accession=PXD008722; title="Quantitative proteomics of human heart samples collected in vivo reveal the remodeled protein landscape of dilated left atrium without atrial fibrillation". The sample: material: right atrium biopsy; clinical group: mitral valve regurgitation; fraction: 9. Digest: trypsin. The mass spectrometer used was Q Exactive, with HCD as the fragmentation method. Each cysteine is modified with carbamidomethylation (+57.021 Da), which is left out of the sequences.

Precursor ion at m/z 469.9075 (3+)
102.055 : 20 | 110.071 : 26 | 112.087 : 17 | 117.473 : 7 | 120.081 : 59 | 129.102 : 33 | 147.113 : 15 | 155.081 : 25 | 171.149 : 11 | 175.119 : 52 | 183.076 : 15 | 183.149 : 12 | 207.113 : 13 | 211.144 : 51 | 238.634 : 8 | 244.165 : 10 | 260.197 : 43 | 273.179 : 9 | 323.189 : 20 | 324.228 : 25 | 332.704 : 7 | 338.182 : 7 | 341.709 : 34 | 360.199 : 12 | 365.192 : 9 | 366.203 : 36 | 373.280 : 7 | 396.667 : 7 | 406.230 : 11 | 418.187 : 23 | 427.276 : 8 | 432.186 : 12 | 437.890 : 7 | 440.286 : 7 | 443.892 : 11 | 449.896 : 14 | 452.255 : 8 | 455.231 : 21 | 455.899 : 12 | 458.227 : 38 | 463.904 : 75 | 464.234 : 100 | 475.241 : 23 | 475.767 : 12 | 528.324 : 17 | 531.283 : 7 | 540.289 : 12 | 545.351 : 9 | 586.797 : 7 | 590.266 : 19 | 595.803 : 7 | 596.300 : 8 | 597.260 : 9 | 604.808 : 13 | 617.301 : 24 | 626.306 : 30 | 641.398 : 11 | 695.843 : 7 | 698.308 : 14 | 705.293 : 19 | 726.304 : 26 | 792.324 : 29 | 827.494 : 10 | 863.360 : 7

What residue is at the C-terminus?
Arginine (R)

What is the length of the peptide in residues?
Length: 11 residues.

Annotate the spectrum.
175.12 = y1, 545.35 = y4, 273.18 = y4++, 341.71 = y5++, 406.23 = y6++, 366.20 = y8+++, 183.08 = b2, 597.26 = b5, 726.30 = b6, 863.36 = b7, 432.19 = b7++, 617.30 = b10++, 427.28 = y3-NH3, 528.32 = y4-NH3, 332.70 = y5-H2O++, 475.77 = y7-NH3++, 540.29 = y8-NH3++, 604.81 = y9-NH3++, 155.08 = a2, 698.31 = a6, 463.90 = parent-H2O+++, 464.23 = parent-NH3+++, 102.06 = imm. E, 110.07 = imm. H, 112.09 = imm. R-NH3

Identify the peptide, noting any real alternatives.
[Gln->pyro-Glu]-QAEEREHTLRR
Confidence: high